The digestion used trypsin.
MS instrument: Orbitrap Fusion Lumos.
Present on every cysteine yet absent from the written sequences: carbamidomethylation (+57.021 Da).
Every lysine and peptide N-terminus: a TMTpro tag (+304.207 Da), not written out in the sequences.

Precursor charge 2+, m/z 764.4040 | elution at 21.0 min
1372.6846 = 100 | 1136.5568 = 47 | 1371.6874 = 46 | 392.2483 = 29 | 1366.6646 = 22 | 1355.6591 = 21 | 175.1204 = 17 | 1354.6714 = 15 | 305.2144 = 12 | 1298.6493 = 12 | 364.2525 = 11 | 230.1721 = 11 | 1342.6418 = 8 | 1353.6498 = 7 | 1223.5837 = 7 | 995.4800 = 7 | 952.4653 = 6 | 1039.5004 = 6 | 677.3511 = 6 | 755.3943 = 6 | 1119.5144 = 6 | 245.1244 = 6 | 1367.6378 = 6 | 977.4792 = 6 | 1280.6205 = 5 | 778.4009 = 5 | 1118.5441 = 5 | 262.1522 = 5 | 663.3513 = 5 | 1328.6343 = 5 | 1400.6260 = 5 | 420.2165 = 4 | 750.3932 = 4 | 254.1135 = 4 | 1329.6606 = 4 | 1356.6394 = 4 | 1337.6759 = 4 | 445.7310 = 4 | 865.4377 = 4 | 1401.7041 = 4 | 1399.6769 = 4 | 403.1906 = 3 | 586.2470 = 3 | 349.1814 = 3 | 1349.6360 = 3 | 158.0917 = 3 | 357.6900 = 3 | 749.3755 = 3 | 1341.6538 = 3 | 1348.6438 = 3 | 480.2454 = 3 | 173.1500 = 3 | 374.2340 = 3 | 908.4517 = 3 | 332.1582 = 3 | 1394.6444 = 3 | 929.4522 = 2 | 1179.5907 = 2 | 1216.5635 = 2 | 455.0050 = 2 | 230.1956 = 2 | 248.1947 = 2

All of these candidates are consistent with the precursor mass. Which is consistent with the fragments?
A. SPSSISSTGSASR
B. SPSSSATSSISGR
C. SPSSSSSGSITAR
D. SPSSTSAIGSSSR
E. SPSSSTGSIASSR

Candidate E. In terms of matched b and y ions, the counts are 9 for A, 9 for B, 9 for C, 10 for D and 15 for E.

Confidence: secure
Ions assigned: 158.0917 [y1-NH3]; 175.1204 [y1]; 245.1244 [y2-NH3]; 262.1522 [y2]; 305.2144 [intact tag]; 332.1582 [y3-NH3]; 349.1814 [y3]; 364.2525 [a1]; 392.2483 [b1]; 403.1906 [y4-NH3]; 420.2165 [y4]; 663.3513 [b4]; 677.3511 [y7]; 750.3932 [b5]; 755.3943 [prec-H2O++]; 778.4009 [y8]; 865.4377 [y9]; 908.4517 [b7]; 952.4653 [y10]; 977.4792 [b8-H2O]; 995.4800 [b8]; 1039.5004 [y11]; 1118.5441 [y12-H2O]; 1119.5144 [y12-NH3]; 1136.5568 [y12]